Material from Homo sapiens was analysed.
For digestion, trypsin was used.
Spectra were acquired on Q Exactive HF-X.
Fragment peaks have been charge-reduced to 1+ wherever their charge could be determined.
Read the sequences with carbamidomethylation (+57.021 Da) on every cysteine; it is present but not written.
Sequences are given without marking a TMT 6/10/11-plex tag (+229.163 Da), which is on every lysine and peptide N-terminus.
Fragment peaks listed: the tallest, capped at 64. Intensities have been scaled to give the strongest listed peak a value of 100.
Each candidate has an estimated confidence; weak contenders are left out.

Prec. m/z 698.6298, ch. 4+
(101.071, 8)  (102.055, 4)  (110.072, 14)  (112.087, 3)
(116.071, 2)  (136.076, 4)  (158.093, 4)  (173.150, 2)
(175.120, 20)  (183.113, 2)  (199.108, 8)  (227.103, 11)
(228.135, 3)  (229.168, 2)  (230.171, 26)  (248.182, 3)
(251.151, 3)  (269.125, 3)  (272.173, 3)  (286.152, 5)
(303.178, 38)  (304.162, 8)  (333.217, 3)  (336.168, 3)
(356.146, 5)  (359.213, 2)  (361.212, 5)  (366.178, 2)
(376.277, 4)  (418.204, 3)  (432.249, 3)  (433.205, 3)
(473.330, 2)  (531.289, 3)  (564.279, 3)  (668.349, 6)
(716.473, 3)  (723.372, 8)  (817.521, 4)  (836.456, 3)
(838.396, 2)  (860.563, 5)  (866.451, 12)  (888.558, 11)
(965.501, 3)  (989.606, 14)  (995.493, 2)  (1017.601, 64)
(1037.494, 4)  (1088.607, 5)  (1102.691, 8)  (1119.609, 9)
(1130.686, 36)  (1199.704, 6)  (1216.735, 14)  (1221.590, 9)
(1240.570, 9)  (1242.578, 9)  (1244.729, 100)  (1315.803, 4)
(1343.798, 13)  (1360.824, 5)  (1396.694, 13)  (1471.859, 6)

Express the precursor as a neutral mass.
In daltons, 2790.490, from (m/z − 1.00728) × 4.

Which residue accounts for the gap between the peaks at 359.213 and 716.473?
Observed 357.260, residue mass 357.258, matched to lysine (K) with a TMT 6/10/11-plex tag.

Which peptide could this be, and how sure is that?
EKTAELNVQVPEEPTHLDQR
Est. probability: 99%
Other candidates: n/a

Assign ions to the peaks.
* 101.071 = immonium Q
* 102.055 = immonium E
* 110.072 = immonium H
* 112.087 = immonium R-NH3
* 158.093 = y1-NH3+
* 175.120 = y1+
* 199.108 = internal PT
* 227.103 = internal PE
* 228.135 = internal LN
* 230.171 = whole tag
* 251.151 = internal HL
* 286.152 = y2-NH3+
* 303.178 = y2+
* 336.168 = internal PTH
* 356.146 = internal PEE
* 359.213 = b1+
* 366.178 = internal HLD
* 418.204 = y3+
* 531.289 = y4+
* 564.279 = internal PTHLD
* 668.349 = y5+
* 716.473 = b2+
* 817.521 = b3+
* 860.563 = a4+
* 866.451 = y7+
* 888.558 = b4+
* 989.606 = a5+
* 995.493 = y8+
* 1017.601 = b5+
* 1102.691 = a6+
* 1130.686 = b6+
* 1216.735 = a7+
* 1221.590 = y10+
* 1244.729 = b7+
* 1315.803 = a8+
* 1343.798 = b8+
* 1471.859 = b9+

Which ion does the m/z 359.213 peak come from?
The peak at m/z 359.213 comes from b1+, that is, the first residue (E), charge 1+.

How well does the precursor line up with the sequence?
The expected m/z is 698.6302, making the error -0.6 ppm.